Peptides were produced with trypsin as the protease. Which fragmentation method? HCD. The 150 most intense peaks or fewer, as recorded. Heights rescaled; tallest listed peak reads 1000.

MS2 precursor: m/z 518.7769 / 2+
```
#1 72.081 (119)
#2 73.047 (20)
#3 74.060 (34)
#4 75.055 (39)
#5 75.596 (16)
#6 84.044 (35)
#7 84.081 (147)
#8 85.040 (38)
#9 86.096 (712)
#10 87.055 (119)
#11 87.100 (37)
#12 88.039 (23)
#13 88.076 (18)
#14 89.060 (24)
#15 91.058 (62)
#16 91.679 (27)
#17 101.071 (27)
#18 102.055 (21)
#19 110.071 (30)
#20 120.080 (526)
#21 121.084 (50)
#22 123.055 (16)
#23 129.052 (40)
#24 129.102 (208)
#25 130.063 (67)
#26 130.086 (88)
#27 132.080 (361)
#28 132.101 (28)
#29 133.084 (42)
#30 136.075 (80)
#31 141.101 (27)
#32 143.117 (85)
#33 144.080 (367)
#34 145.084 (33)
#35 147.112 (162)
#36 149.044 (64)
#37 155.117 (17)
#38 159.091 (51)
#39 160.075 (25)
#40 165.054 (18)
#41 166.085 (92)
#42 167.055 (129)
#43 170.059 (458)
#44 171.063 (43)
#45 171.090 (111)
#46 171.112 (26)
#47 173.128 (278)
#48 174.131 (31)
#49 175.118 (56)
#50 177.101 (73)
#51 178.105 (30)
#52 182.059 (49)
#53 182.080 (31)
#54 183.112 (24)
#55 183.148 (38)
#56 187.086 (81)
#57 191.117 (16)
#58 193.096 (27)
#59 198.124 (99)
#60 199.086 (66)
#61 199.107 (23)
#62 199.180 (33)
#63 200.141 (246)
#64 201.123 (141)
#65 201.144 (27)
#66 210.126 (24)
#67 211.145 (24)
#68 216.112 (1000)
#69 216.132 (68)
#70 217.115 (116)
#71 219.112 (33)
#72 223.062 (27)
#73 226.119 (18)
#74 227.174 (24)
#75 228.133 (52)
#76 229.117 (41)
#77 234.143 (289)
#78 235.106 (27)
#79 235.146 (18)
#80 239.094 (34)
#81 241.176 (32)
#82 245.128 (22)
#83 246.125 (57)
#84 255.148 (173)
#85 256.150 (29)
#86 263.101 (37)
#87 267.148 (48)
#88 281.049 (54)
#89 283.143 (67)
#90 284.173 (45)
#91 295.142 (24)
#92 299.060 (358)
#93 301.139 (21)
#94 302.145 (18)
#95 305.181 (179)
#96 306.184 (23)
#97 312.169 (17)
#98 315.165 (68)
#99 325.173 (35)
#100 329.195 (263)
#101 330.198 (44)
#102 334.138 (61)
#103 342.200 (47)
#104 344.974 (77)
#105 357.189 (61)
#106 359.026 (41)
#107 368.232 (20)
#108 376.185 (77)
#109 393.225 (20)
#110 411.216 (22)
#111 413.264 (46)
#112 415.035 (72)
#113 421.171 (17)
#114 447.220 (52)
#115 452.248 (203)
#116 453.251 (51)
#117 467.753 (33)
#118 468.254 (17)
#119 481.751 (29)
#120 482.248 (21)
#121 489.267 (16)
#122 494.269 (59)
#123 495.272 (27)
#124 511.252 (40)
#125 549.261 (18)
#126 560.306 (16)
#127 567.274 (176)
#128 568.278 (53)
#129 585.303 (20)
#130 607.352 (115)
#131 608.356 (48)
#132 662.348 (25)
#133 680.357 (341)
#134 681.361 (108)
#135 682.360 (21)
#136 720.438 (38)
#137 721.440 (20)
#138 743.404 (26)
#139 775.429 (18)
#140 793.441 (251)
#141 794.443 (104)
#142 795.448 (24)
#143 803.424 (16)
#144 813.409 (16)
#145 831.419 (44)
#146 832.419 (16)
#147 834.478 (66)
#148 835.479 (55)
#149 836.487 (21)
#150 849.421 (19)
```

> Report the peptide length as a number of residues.
8 amino acid residues.

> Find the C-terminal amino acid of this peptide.
That is lysine (K).

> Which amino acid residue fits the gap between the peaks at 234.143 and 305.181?
The separation is 71.038, consistent with alanine (A) at residue mass 71.037.

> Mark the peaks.
m/z 84.081: imm(K-NH3)
m/z 86.096: imm(L/I)
m/z 87.100: imm(L/I) isotope
m/z 88.039: imm(D)
m/z 120.080: imm(F)
m/z 121.084: imm(F) isotope
m/z 129.102: y1-H2O
m/z 130.086: y1-NH3
m/z 147.112: y1
m/z 159.091: imm(W)
m/z 191.117: int. FA-CO
m/z 199.180: int. LL-CO
m/z 201.123: int. LD-CO
m/z 216.112: a1
m/z 216.132: y2-H2O
m/z 217.115: a1 isotope
m/z 219.112: int. FA
m/z 227.174: int. LL
m/z 229.117: int. LD
m/z 234.143: y2
m/z 235.106: int. DF-CO
m/z 235.146: y2 isotope
m/z 263.101: int. DF
m/z 305.181: y3
m/z 306.184: y3 isotope
m/z 329.195: a2
m/z 330.198: a2 isotope
m/z 334.138: int. DFA
m/z 342.200: int. LLD
m/z 357.189: b2
m/z 376.185: int. LDF
m/z 421.171: int. DFAS
m/z 447.220: int. LDFA
m/z 452.248: y4
m/z 453.251: y4 isotope
m/z 489.267: int. LLDF
m/z 549.261: y5-H2O
m/z 567.274: y5
m/z 568.278: y5 isotope
m/z 585.303: b4
m/z 662.348: y6-H2O
m/z 680.357: y6
m/z 681.361: y6 isotope
m/z 682.360: y6 2nd isotope
m/z 775.429: y7-H2O
m/z 793.441: y7
m/z 794.443: y7 isotope
m/z 795.448: y7 2nd isotope

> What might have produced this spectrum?
[+57.0215]-WLLDFASK, 90%

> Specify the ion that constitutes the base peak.
The identity of the m/z 216.112 peak is a1: the first residue (W), charge 1+, minus CO.

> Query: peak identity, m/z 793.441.
At m/z 793.441: y7, corresponding to the last 7 residues (LLDFASK), charge 1+.